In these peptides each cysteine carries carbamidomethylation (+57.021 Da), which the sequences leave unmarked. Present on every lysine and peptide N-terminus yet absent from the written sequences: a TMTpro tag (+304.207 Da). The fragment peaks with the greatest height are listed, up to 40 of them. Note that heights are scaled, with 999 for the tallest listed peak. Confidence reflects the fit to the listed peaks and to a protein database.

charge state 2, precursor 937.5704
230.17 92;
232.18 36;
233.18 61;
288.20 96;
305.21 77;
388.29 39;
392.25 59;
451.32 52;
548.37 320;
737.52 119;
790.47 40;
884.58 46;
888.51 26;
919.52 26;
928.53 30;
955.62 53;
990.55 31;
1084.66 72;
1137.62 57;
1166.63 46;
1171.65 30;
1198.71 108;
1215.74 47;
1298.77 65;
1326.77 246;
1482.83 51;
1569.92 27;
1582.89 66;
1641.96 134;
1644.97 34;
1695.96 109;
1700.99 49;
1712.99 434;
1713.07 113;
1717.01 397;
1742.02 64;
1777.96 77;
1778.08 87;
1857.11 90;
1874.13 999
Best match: KFAENQPK
Estimated confidence: almost certain
Modified residues: only the fixed ones; Elemental formula: C67[13C]21H143N15[15N]6O22; Explained intensity: 50%; Cleavages seen: 7 of 7; Protein: Elongation factor 1-gamma isoform X1 (EEF1G, A0A9F2R988); Location: 221-228; Precursor neutral mass: 1873.126 Da
Annotation:
m/z 305.21: whole tag
m/z 451.32: y1
m/z 548.37: y2
m/z 737.52: b1
m/z 790.47: y4
m/z 884.58: b2
m/z 919.52: y5
m/z 955.62: b3
m/z 990.55: y6
m/z 1084.66: b4
m/z 1137.62: y7
m/z 1198.71: b5
m/z 1298.77: a6
m/z 1326.77: b6
m/z 1874.13: p

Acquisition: The biological material was derived from Python bivittatus. Ventricle lysed in SDS buffer, reduced/alkylated, SP3 digestion with Lys-C/trypsin, TMTpro 16-plex labelling, high-pH reversed-phase fractionation into 12 fractions, nano C18 LC on Q Exactive HF-X, HCD MS2 data-dependent top-15. Recorded for this sample: material: heart ventricle tissue; mixed: pooled feeding timepoints (TMT multiplex). The protease used was trypsin. Acquisition was done on Q Exactive HF-X. Multiply charged fragments may be listed at their singly charged m/z, since the data were charge-deconvoluted.